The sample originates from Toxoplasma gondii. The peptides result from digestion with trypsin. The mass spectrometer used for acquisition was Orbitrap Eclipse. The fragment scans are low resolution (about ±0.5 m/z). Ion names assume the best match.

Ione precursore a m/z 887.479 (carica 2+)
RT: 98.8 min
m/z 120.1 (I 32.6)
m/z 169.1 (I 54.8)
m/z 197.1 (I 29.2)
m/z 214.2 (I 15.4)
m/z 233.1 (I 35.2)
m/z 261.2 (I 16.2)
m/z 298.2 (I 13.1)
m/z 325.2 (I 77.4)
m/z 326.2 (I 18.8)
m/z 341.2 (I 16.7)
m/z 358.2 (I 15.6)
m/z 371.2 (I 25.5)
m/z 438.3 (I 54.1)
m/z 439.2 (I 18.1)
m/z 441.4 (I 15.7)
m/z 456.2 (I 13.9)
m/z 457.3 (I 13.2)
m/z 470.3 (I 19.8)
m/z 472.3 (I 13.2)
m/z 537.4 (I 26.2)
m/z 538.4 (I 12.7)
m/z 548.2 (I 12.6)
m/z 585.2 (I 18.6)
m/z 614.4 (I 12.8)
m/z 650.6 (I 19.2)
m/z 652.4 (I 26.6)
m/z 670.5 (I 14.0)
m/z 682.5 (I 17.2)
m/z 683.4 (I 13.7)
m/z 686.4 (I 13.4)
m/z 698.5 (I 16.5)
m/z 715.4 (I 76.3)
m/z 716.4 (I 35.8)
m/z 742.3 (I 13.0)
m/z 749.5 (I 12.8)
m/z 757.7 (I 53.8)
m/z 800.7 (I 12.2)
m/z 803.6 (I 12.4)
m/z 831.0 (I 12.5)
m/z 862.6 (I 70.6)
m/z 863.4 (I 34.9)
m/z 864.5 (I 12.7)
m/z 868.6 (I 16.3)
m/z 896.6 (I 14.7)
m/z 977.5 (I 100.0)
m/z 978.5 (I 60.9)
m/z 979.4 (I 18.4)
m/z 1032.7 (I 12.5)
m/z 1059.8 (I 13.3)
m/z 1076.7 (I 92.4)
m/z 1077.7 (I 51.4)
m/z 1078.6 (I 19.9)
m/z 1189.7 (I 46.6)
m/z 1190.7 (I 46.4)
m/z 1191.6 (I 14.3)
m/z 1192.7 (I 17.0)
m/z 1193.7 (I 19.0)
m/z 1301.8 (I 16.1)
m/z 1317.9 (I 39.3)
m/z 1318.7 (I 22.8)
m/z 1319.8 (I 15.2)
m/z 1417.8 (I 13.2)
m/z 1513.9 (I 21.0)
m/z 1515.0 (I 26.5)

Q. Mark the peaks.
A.
977.5 → y8
1076.7 → y9
715.4 → y6
862.6 → y7
978.5 → y8 iso1
757.7 → y13(2+)
1077.7 → y9 iso1
1189.7 → y10
1317.9 → y11
716.4 → y6 iso1
233.1 → a2
863.4 → y7 iso1
1318.7 → y11 iso1
1513.9 → y13
650.6 → y11-H2O(2+)
698.5 → b6
261.2 → b2
358.2 → b3
670.5 → a6
1059.8 → b9
457.3 → b4

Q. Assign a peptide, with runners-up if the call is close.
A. FLPVQLVDFPSELNR
How sure: 99%

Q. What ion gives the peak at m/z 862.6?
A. Ion: y7. m/z: 862.6. Corresponds to the last 7 residues (FPSELNR), charge 1+.